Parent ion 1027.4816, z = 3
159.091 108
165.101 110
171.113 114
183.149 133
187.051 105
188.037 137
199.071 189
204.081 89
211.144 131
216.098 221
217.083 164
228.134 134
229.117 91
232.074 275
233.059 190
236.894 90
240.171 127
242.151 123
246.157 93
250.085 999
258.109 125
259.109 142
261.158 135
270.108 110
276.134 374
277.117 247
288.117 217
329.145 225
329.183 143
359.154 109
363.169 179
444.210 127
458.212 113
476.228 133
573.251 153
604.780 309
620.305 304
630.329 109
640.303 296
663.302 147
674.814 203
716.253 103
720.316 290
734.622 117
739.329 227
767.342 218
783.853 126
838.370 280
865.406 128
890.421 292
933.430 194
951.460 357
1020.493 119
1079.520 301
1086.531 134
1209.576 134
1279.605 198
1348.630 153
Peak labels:
250.085	y2
276.134	b2
951.460	b9
620.305	b6
1079.520	b10
838.370	b8
232.074	y2-H2O
329.145	int QEA
767.342	b7
288.117	int EAS
1279.605	b12
363.169	b3
1348.630	b13-H2O
329.183	int TNL
259.109	b2-NH3
444.210	int DTNL
270.108	int EAS-H2O
359.154	int ASEA
Call: FQSSAVM[Oxidation]ALQEASEAYLVGLFEDTNLC[Carbamidomethyl]A
Reliability: strong, 90%
Other possibilities: none
Modifications: oxidation on M7 and carbamidomethylation on C27 | Molecular formula: C134H206N32O47S2 | Calculated monoisotopic mass: 3079.4155 Da | Error: +2.4 ppm | Matched intensity: 43% | Bonds covered: 9 of 27 | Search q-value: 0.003 | Observed mass: 3079.423 Da | Peptide ends: one end was not made by the enzyme | Order not shown by the fragments: F1-Q2, S4-V6, E11-A12, S13-L26, C27-A28

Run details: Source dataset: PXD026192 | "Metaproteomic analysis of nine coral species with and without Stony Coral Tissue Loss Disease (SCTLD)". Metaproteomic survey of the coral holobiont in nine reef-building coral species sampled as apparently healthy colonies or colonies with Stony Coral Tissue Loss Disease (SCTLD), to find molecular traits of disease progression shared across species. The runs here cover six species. Sample conditions: organism: Meandrina meandrites; material: coral nubbin (tissue with skeleton). The proteins were cleaved with trypsin. Data were collected on Orbitrap Fusion Lumos.